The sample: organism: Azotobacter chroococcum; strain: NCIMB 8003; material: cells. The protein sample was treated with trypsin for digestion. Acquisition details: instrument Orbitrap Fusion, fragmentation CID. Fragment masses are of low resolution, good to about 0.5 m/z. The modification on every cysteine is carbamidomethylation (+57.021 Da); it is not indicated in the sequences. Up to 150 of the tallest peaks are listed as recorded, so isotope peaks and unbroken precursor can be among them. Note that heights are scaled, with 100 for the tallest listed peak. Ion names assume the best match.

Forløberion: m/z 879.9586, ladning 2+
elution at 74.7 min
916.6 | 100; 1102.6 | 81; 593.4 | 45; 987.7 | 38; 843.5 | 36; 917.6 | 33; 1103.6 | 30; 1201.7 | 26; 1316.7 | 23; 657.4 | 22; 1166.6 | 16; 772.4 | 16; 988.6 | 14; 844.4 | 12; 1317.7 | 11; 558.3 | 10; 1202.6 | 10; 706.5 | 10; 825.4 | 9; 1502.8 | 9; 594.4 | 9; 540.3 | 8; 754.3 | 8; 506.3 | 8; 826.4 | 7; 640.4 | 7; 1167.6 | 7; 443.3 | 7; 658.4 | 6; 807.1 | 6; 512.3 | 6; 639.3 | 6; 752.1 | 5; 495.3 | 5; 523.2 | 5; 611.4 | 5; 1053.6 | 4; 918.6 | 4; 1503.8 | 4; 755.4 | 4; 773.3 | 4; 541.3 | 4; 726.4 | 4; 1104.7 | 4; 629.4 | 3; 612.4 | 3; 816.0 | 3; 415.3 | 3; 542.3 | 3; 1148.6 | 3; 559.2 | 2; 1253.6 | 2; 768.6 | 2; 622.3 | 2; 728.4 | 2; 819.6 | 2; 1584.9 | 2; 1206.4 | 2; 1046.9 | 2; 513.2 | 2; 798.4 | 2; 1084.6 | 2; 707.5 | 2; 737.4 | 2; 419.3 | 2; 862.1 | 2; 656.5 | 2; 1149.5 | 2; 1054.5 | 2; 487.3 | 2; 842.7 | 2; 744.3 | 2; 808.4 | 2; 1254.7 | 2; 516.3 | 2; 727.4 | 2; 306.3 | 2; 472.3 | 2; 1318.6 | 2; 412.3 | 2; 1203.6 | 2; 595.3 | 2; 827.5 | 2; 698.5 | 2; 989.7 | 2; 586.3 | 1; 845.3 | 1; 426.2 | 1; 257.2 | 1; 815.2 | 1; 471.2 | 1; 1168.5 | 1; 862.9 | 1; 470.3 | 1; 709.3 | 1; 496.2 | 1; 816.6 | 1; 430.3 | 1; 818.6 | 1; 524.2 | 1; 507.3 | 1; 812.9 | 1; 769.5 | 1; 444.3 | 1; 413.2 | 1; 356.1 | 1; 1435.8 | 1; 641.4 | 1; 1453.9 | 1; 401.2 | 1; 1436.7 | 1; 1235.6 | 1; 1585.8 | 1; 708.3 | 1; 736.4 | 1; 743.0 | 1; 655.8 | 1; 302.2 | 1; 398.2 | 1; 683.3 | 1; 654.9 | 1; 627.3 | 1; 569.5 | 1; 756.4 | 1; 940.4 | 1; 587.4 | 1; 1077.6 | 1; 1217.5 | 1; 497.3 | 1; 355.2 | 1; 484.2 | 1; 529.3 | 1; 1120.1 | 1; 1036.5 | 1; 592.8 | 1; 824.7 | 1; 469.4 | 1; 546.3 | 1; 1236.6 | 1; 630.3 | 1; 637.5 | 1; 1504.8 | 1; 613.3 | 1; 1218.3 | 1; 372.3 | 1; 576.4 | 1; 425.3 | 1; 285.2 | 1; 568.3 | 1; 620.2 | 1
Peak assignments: 506.3 is y4, 593.4 is y5 +S, 706.5 is y6 +I, 819.6 is y7 +L, 916.6 is y8 +P, 987.7 is y9 +A, 1102.6 is y10 +D, 1201.7 is y11 +V, 1316.7 is y12 +D, 1502.8 is y13 +W, 752.1 is y13^2+, 816.0 is y14^2+ +Q, 443.3 is b4, 558.3 is b5 +D, 657.4 is b6 +V, 772.4 is b7 +D, 843.5 is b8 +A, 1053.6 is b10 +PL, 1166.6 is b11 +I, 1253.6 is b12 +S, 1584.9 is b15 +SLM, 1084.6 is y10-H2O, 540.3 is b5-H2O, 639.3 is b6-H2O, 640.4 is b6-NH3, 754.3 is b7-H2O, 825.4 is b8-H2O, 1148.6 is b11-H2O, 415.3 is a4, 629.4 is a6, 444.3 is b4 13C, 507.3 is y4 13C, 559.2 is b5 13C, 594.4 is y5 13C, 641.4 is b6-NH3 13C, 658.4 is b6 13C, 707.5 is y6 13C, 773.3 is b7 13C, 844.4 is b8 13C, 917.6 is y8 13C, 988.6 is y9 13C, 1054.5 is b10 13C, 1103.6 is y10 13C, 1149.5 is b11-H2O 13C, 1167.6 is b11 13C, 1202.6 is y11 13C, 1254.7 is b12 13C, 1317.7 is y12 13C, 1503.8 is y13 13C, 1585.8 is b15 13C
Rank 1: AGQWDVDAPLISSLMR
Confidence in the match: 0.99
Modifications: none
Theoretical neutral mass: 1757.8771 Da
Precursor error: +14.5 ppm
Share of listed intensity explained: 80%
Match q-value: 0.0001
Measured neutral mass: 1757.903 Da